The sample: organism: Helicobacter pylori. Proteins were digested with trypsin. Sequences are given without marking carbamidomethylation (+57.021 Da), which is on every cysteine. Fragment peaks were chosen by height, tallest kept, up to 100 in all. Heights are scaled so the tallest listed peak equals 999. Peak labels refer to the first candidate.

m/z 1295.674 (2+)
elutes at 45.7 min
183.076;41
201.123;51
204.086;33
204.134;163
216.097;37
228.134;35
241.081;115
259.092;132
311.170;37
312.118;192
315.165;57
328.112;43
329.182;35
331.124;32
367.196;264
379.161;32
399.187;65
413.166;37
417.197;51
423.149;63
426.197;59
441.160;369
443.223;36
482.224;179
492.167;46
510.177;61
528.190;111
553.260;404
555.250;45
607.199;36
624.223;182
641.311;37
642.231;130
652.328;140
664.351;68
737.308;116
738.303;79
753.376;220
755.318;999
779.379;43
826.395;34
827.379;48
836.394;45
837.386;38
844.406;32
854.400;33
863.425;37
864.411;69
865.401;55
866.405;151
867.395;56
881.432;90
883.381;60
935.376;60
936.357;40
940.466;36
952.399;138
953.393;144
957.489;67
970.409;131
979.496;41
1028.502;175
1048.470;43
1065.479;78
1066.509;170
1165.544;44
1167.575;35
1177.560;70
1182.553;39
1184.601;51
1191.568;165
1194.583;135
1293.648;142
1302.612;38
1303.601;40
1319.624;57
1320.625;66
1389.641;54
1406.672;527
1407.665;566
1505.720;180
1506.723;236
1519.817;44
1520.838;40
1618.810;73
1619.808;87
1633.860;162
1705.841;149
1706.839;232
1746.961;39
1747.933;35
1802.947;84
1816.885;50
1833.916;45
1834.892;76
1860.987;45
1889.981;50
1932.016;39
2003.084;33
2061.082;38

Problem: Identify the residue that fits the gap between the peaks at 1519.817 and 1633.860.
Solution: gap=114.043; residue=asparagine (N); residue mass=114.043

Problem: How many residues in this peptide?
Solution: The peptide is 24 residues long.

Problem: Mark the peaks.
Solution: b2 (201.123), b4-H2O (399.187), b4 (417.197), b6-H2O (641.311), y6 (664.351), y7 (779.379), b8-H2O (826.395), b8-NH3 (827.379), b8 (844.406), y8 (866.405), b9-NH3 (940.466), b9 (957.489), y9 (979.496), y10 (1066.509), b11-NH3 (1167.575), y11-NH3 (1177.560), b11 (1184.601), y11 (1194.583), y12 (1293.648), y14 (1519.817), y15 (1633.860), y16 (1746.961), y17 (1860.987), y18 (1932.016), y19 (2061.082)

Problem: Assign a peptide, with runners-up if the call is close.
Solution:
1. SLSEIEANINILVQSISDTSESIK [99%]

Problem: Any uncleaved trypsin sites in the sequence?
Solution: No.

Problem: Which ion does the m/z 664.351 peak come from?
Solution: That's y6 at m/z 664.351, in other words the last 6 residues (TSESIK), charge 1+.

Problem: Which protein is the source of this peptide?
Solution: Methyl-accepting chemotaxis protein TlpA (tlpA, A0AAE7PHF0, Helicobacter pylori), residues 602 to 625 (not unique: other genes encoding it, 30).